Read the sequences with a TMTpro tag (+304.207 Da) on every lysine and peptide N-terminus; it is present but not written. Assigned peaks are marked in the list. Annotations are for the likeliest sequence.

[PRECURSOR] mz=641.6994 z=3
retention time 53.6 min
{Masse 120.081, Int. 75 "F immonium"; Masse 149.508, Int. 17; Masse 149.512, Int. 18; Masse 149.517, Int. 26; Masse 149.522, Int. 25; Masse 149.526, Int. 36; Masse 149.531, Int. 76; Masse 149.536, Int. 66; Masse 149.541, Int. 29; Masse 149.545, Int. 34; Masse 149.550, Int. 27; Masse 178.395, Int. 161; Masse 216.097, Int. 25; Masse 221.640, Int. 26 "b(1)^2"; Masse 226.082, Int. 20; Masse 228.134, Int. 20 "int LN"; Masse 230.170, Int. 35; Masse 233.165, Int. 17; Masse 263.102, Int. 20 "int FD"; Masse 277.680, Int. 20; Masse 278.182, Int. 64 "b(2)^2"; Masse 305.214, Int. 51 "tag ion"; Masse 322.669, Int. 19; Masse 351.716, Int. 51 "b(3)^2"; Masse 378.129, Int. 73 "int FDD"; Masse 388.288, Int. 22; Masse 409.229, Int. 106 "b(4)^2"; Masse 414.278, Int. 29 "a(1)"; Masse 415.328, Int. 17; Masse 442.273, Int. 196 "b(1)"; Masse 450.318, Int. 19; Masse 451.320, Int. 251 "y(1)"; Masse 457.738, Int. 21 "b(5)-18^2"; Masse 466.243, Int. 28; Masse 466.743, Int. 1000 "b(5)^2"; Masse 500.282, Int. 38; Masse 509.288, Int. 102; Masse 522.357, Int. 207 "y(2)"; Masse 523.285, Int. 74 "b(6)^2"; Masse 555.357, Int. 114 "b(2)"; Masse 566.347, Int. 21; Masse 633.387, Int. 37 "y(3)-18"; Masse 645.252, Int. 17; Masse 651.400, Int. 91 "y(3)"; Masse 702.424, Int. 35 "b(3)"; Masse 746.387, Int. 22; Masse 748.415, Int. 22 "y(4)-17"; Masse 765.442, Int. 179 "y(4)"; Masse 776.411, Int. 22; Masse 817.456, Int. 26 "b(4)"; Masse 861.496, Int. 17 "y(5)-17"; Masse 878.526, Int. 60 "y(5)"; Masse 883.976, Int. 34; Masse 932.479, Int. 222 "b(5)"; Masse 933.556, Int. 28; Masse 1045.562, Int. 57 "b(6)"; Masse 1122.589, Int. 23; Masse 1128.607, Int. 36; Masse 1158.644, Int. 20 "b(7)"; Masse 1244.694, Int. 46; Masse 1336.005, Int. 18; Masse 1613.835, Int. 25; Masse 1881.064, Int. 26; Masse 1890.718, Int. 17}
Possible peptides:
- HLFDDILNEAK (0.99)
PTMs: only the fixed ones | Formula: C75[13C]14H141N17[15N]4O25 | Share of listed intensity explained: 72% | Cleavages seen: 10 of 10

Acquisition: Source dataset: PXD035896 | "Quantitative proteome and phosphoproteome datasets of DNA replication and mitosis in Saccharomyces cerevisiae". The sample was obtained from Saccharomyces cerevisiae. Sample conditions: strain: W303; material: cells; genotype: wild type; medium: YEPD (yeast extract, peptone, glucose); method: TMT isobaric labelling. Enzymatic digestion was performed using trypsin. Fragmentation technique: HCD.